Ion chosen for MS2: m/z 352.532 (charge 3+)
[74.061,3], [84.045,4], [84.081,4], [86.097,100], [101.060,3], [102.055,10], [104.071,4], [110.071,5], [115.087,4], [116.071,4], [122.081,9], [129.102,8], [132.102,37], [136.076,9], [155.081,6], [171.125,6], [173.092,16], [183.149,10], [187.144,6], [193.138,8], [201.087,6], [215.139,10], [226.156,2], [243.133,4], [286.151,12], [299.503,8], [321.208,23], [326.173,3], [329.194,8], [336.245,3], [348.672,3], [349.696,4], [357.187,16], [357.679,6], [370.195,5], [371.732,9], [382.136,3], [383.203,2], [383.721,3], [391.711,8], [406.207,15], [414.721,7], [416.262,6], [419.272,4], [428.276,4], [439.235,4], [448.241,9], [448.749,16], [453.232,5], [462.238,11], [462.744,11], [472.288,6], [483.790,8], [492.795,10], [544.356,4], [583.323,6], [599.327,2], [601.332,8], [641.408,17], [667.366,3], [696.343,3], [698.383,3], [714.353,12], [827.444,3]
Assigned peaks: 84.045 is immonium E-H2O, 84.081 is immonium K-NH3, 86.097 is immonium L/I, 102.055 is immonium E, 132.102 is y(1), 173.092 is a(2), 201.087 is b(2), 286.151 is internal ER, 326.173 is internal DPI, 329.194 is a(3), 348.672 is b(6)-H2O 2+, 357.187 is b(3), 357.679 is b(6) 2+, 406.207 is b(7) 2+, 462.744 is b(8) 2+, 599.327 is b(5), 696.343 is b(6)-H2O, 714.353 is b(6)
Assignment: AERNKDPIL
Match probability: 99%
Matched intensity: 47%; Backbone bonds with an ion: 6 of 8; From protein: Methyltransferase-like 26 (METTL26, Q96S19); Measured neutral mass: 1054.574 Da; Residues whose order the peaks leave open: A1-E2, N4-K5

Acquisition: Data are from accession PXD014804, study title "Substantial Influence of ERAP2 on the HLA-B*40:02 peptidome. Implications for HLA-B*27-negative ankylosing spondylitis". The sample derives from Homo sapiens. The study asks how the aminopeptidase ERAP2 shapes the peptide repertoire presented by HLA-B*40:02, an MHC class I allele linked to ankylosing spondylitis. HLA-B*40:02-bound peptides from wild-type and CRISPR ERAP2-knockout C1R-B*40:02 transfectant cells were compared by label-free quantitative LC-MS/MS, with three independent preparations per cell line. Recorded for this sample: strain: HMy2.C1R transfected with HLA-B*40:02; material: B lymphoblastoid cells; extract: HLA class I-bound peptides (W6/32 immunoaffinity, acid elution). No digest: the peptides were measured without adding a protease. For these measurements the instrument was Q Exactive and fragmentation was done by HCD.